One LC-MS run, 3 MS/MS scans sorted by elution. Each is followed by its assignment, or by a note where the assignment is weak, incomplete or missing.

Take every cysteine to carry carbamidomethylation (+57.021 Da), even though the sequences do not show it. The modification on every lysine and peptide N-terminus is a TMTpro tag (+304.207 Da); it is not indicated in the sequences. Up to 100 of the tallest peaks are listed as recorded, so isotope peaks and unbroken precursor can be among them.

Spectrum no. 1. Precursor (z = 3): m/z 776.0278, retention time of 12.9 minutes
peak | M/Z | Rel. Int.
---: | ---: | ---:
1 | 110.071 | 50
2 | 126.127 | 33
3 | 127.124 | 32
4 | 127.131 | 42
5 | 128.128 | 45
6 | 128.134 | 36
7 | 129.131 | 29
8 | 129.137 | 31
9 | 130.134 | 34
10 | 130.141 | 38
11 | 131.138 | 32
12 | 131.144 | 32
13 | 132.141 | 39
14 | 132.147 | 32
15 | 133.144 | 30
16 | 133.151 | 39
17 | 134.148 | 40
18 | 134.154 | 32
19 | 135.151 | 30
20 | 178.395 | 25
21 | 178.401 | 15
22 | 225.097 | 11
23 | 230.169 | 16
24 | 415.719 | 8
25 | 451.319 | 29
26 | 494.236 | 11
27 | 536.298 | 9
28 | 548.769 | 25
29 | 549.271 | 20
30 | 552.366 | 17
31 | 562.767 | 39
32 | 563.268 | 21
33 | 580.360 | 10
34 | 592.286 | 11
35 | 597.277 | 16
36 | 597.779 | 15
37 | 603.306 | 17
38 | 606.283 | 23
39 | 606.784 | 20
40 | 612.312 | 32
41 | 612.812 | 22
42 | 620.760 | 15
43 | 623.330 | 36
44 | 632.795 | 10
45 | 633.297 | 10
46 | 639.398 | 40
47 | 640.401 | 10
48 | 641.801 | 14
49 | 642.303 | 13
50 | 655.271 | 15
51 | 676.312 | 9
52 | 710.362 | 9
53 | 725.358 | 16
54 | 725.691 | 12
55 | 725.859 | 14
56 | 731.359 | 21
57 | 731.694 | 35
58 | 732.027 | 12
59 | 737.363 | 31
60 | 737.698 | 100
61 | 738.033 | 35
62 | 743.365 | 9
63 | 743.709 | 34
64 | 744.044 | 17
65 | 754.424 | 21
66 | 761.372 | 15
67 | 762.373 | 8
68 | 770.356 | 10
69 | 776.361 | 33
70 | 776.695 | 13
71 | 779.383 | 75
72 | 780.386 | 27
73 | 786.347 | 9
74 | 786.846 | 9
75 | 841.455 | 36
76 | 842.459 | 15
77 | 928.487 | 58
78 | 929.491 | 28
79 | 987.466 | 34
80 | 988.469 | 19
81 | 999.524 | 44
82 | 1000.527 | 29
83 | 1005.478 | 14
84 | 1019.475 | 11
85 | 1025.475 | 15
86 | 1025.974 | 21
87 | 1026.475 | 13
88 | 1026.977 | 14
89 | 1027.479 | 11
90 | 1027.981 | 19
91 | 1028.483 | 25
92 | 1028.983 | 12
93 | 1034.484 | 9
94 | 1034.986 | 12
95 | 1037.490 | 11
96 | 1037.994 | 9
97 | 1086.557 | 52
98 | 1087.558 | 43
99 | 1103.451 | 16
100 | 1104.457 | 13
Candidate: GSSSSS(+79.97)PEHSASSDSTK (very strong, 98%)
Monoisotopic mass: 2325.0619 Da
Marked peaks: 779.383 is b6-H3PO4; 928.487 is y6; 1086.557 is y8; 110.071 is immonium H; 128.128 is reporter; 999.524 is y7; 1087.558 is y8 13C; 127.131 is reporter; 639.398 is y3; 134.148 is reporter; 132.141 is reporter; 133.151 is reporter; 130.141 is reporter; 841.455 is y5; 128.134 is reporter; 623.330 is b4; 130.134 is reporter; 126.127 is reporter; 127.124 is reporter; 131.138 is reporter; 134.154 is reporter; 612.312 is y9(2+); 131.144 is reporter; 132.147 is reporter; 129.137 is reporter; 133.144 is reporter; 135.151 is reporter; 451.319 is y1; 129.131 is reporter; 1000.527 is y7 13C; 929.491 is y6 13C; 780.386 is b6-H3PO4 13C; 612.812 is y9(2+) 13C; 754.424 is y4; 552.366 is y2; 603.306 is y9-H2O(2+); 1103.451 is b8; 725.358 is y11(2+); 655.271 is b10-H2O(2+); 842.459 is y5 13C; 620.760 is b9(2+); 1005.478 is b8-H3PO4; 725.859 is y11(2+) 13C; 1104.457 is b8 13C; 225.097 is int(HS); 770.356 is p-NH3(3+); 640.401 is y3 13C; 536.298 is b3; 710.362 is b5; 743.365 is p-H3PO4(3+)

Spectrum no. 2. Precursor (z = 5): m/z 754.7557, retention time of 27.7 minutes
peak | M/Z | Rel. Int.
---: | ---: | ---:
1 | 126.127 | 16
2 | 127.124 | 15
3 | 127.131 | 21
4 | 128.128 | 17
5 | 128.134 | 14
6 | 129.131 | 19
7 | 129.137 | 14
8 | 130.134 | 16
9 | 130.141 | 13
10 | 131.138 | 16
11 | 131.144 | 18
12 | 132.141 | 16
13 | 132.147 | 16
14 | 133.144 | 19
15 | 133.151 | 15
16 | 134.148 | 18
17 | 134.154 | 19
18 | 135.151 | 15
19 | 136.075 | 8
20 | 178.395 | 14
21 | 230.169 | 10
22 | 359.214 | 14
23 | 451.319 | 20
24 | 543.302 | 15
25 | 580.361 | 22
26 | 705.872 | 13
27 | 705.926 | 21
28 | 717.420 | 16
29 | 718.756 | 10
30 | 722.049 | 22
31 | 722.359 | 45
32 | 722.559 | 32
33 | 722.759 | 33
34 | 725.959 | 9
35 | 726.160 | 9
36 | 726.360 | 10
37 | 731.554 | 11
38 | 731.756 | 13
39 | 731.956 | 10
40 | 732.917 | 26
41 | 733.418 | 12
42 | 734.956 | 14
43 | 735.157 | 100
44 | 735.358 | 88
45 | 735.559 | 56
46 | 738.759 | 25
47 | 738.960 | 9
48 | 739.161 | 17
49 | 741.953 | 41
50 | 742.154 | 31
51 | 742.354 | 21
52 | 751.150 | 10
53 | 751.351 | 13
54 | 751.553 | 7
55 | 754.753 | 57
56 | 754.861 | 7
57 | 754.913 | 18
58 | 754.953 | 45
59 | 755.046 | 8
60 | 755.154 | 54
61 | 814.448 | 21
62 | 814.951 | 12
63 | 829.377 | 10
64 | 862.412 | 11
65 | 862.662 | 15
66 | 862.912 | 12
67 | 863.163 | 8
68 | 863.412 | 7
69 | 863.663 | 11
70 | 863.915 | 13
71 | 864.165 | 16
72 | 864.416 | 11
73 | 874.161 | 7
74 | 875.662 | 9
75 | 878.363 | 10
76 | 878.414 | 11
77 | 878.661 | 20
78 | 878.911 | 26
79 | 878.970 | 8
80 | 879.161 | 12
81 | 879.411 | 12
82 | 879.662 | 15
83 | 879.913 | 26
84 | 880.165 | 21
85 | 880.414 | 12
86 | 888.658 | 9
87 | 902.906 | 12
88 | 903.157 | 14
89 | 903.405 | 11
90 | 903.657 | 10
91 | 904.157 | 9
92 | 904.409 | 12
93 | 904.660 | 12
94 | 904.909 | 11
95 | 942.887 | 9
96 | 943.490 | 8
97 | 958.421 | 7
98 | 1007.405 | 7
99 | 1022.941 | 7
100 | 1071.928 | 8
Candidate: KM(+15.99)S(+79.97)DDEDDDEEEYGKEEHEK (very strong, 99%)
Monoisotopic mass: 3768.7344 Da
Marked peaks: 735.157 is p-H3PO4(5+); 735.358 is p-H3PO4(5+) 13C; 754.753 is p(5+); 735.559 is p-H3PO4(5+) 13C2; 755.154 is p(5+) 13C2; 754.953 is p(5+) 13C; 741.953 is p-CH4SO(5+); 742.154 is p-CH4SO(5+) 13C; 732.917 is y7(2+); 580.361 is y2; 742.354 is p-CH4SO(5+) 13C2; 127.131 is reporter; 814.448 is y8(2+); 451.319 is y1; 133.144 is reporter; 134.154 is reporter; 129.131 is reporter; 131.144 is reporter; 134.148 is reporter; 128.128 is reporter; 126.127 is reporter; 132.141 is reporter; 132.147 is reporter; 717.420 is y3; 130.134 is reporter; 131.138 is reporter; 127.124 is reporter; 135.151 is reporter; 133.151 is reporter; 543.302 is y8(3+); 128.134 is reporter; 359.214 is y3(2+); 129.137 is reporter; 751.351 is p-NH3(5+); 130.141 is reporter; 814.951 is y8(2+) 13C; 733.418 is y7(2+) 13C; 878.363 is b9(2+); 751.150 is p-H2O(5+); 829.377 is b9-H3PO4(2+); 942.887 is b10(2+); 1071.928 is b12(2+); 136.075 is immonium Y; 878.970 is y9(2+); 943.490 is y10(2+); 958.421 is b11-H3PO4(2+); 1022.941 is b12-H3PO4(2+); 1007.405 is b11(2+); 751.553 is p-NH3(5+) 13C

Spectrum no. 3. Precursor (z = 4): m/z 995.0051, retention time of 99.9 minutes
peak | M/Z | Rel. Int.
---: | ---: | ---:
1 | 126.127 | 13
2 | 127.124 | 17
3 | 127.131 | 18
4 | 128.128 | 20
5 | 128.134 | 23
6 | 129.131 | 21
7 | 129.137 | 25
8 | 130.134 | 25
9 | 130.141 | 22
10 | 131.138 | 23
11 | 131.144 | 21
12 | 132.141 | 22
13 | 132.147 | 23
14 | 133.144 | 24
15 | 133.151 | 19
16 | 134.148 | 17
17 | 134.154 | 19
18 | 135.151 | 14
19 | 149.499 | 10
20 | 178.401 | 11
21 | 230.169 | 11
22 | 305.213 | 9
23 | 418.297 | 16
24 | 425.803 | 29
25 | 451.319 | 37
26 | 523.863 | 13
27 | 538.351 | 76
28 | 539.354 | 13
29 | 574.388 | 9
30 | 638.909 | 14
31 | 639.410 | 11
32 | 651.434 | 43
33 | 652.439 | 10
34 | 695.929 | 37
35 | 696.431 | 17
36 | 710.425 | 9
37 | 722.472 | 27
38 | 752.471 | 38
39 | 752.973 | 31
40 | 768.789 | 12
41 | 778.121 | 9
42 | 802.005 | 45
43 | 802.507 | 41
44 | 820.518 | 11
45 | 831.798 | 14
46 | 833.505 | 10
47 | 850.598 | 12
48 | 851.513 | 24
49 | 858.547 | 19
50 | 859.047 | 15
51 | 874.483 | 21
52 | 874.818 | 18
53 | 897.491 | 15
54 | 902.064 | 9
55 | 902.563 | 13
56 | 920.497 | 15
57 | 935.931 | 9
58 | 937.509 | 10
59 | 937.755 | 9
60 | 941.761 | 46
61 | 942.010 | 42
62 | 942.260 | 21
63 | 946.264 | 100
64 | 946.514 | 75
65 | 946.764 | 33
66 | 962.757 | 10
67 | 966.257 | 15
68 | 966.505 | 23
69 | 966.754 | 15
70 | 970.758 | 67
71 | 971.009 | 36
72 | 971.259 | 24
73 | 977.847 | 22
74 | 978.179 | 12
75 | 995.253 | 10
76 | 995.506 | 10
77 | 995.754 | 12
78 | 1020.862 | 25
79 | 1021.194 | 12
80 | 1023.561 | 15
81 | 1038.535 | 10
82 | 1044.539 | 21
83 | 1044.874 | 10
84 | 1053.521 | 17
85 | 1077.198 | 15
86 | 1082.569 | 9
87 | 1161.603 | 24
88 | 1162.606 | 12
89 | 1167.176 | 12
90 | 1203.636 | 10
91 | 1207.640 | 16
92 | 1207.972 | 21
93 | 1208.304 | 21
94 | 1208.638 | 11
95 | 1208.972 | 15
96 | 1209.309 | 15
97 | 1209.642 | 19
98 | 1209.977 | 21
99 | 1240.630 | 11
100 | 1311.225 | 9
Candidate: IKPVTENLVLSSHTGFCQS(+79.97)S(+79.97)GDEALSK (very weak, 30%); else IKPVTENLVLSS(+79.97)HTGFCQSS(+79.97)GDEALSK (very weak, 20%); else IKPVTENLVLS(+79.97)SHTGFCQSS(+79.97)GDEALSK (very weak, 20%); else IKPVTENLVLSS(+79.97)HTGFCQS(+79.97)SGDEALSK (very weak, 5%)
Marked peaks (best match): 538.351 is y2; 802.005 is b9(2+); 651.434 is y3; 802.507 is b9(2+) 13C; 752.471 is b8(2+); 451.319 is y1; 695.929 is b7(2+); 752.973 is b8(2+) 13C; 425.803 is b2(2+); 722.472 is y4; 129.137 is reporter; 130.134 is reporter; 851.513 is y5; 133.144 is reporter; 128.134 is reporter; 131.138 is reporter; 132.147 is reporter; 132.141 is reporter; 130.141 is reporter; 131.144 is reporter; 129.131 is reporter; 128.128 is reporter; 858.547 is b10(2+); 133.151 is reporter; 134.154 is reporter; 127.131 is reporter; 696.431 is b7(2+) 13C; 127.124 is reporter; 134.148 is reporter; 418.297 is b1; 859.047 is b10(2+) 13C; 1023.561 is y7; 638.909 is b6(2+); 135.151 is reporter; 902.563 is b11(2+) 13C; 523.863 is b4(2+); 539.354 is y2 13C; 126.127 is reporter; 850.598 is b2; 639.410 is b6(2+) 13C; 833.505 is y5-H2O; 652.439 is y3 13C; 778.121 is b16(3+); 902.064 is b11(2+); 305.213 is intact tag; 574.388 is b5(2+)

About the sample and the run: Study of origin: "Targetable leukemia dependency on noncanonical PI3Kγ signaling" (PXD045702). The sample comes from Homo sapiens. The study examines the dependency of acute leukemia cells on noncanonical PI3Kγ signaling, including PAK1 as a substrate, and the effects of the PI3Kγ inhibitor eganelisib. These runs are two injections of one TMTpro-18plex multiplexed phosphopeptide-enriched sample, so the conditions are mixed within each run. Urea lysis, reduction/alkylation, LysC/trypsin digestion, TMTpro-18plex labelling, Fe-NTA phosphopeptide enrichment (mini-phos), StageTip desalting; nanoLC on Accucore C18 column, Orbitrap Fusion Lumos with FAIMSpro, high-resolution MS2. Sample conditions: extract: phosphopeptide enrichment (Fe-NTA). Digestion was done with trypsin. The instrument in this experiment was Orbitrap Fusion Lumos; ions were fragmented by HCD.